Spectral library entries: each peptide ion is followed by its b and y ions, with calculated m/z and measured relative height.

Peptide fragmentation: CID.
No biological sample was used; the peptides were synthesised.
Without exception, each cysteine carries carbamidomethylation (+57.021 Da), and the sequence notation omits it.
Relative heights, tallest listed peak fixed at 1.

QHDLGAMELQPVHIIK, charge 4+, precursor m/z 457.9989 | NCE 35
538.83|1.00 <y9++>
403.23|0.88 <y10+++>
604.35|0.57 <y10++>
441.69|0.32 <b8++>
622.29|0.30 <b6+>
474.31|0.27 <y8++>
377.17|0.21 <b7++>
353.73|0.18 <y6++>
706.46|0.14 <y6+>
311.65|0.13 <b6++>
417.76|0.10 <y7++>
426.91|0.10 <y11+++>
498.23|0.10 <b9++>
445.92|0.08 <y12+++>
551.26|0.08 <b5+>
639.87|0.06 <y11++>
668.38|0.06 <y12++>
359.55|0.05 <y9+++>
753.33|0.05 <b7+>
494.24|0.04 <b4+>
255.67|0.03 <y4++>
316.54|0.03 <y8+++>
510.34|0.03 <y4+>
147.11|0.02 <y1+>
276.13|0.02 <b5++>
373.28|0.02 <y3+>
381.15|0.02 <b3+>
562.26|0.02 <b10++>
609.41|0.02 <y5+>
610.79|0.02 <b11++>
882.38|0.02 <b8+>
170.78|0.01 <y4+++>
247.62|0.01 <b4++>
260.20|0.01 <y2+>
483.61|0.01 <y13+++>
521.96|0.01 <y14+++>
561.63|0.01 <b15+++>

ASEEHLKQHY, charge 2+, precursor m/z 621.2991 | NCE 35
530.76|1.00 <b9++>
667.30|0.24 <b6+>
575.29|0.18 <y4+>
688.38|0.11 <y5+>
825.44|0.11 <y6+>
554.22|0.10 <b5+>
319.14|0.09 <y2+>
542.26|0.09 <y8++>
795.40|0.08 <b7+>
923.46|0.07 <b8+>
477.74|0.06 <y7++>
413.22|0.05 <y6++>
447.20|0.05 <y3+>
585.78|0.05 <y9++>
417.16|0.02 <b4+>
954.48|0.02 <y7+>
1060.52|0.02 <b9+>
1083.52|0.01 <y8+>

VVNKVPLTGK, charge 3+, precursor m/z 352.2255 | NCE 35
428.77|1.00 <y8++>
258.16|0.23 <y5++>
515.32|0.20 <y5+>
478.30|0.14 <y9++>
199.14|0.13 <b2+>
270.68|0.09 <b5++>
305.18|0.06 <y3+>
540.35|0.06 <b5+>
441.28|0.05 <b4+>
319.21|0.03 <b6++>
375.75|0.03 <b7++>
418.27|0.03 <y4+>
614.39|0.02 <y6+>
307.70|0.01 <y6++>
371.74|0.01 <y7++>

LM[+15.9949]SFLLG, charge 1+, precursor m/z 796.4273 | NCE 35
721.40|1.00 <b6+>
608.31|0.40 <b5+>
495.23|0.11 <b4+>
348.16|0.07 <b3+>
536.31|0.05 <y5+>
261.13|0.02 <b2+>
449.28|0.02 <y4+>

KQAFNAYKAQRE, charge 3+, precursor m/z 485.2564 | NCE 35
663.33|1.00 <y11++>
599.30|0.54 <y10++>
503.26|0.28 <y4+>
631.35|0.13 <y5+>
563.79|0.07 <y9++>
660.35|0.07 <b6+>
316.18|0.06 <y5++>
432.22|0.06 <y3+>
823.41|0.06 <b7+>
397.71|0.04 <y6++>
476.26|0.04 <b8++>
433.23|0.03 <y7++>
794.42|0.03 <y6+>
475.27|0.02 <b4+>
589.31|0.02 <b5+>
304.16|0.01 <y2+>
865.45|0.01 <y7+>

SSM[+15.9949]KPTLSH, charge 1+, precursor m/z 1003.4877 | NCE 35
761.39|1.00 <b7+>
648.30|0.93 <b6+>
356.19|0.50 <y3+>
848.42|0.43 <b8+>

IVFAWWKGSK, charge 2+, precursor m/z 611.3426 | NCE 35
505.27|1.00 <y8++>
1009.53|0.57 <y8+>
791.42|0.33 <y6+>
862.46|0.25 <y7+>
554.80|0.17 <y9++>
605.34|0.14 <y5+>
213.16|0.09 <b2+>
360.23|0.09 <b3+>
431.27|0.08 <b4+>
1075.57|0.06 <b9+>
291.17|0.05 <y3+>
419.26|0.05 <y4+>
803.42|0.05 <b6+>
396.21|0.04 <y6++>
538.29|0.03 <b9++>
617.34|0.02 <b5+>
988.54|0.02 <b8+>
931.52|0.01 <b7+>
1108.59|0.01 <y9+>

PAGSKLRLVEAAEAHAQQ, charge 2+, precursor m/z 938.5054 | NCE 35
865.47|1.00 <b17++>
801.44|0.49 <b16++>
1322.68|0.26 <y12+>
765.92|0.23 <b15++>
1193.70|0.19 <b12+>
1393.78|0.19 <b14+>
1051.63|0.15 <b10+>
825.38|0.13 <y8+>
554.27|0.11 <y5+>
922.58|0.11 <b9+>
1122.66|0.11 <b11+>
697.39|0.09 <b14++>
754.35|0.09 <y7+>
1530.84|0.09 <b15+>
483.23|0.06 <y4+>
683.31|0.06 <y6+>
782.43|0.06 <y14++>
854.46|0.06 <y16++>
710.43|0.04 <b7+>
823.51|0.04 <b8+>
825.95|0.04 <y15++>
889.98|0.04 <y17++>
954.43|0.04 <y9+>
1601.88|0.04 <b16+>
1053.50|0.02 <y10+>
1166.58|0.02 <y11+>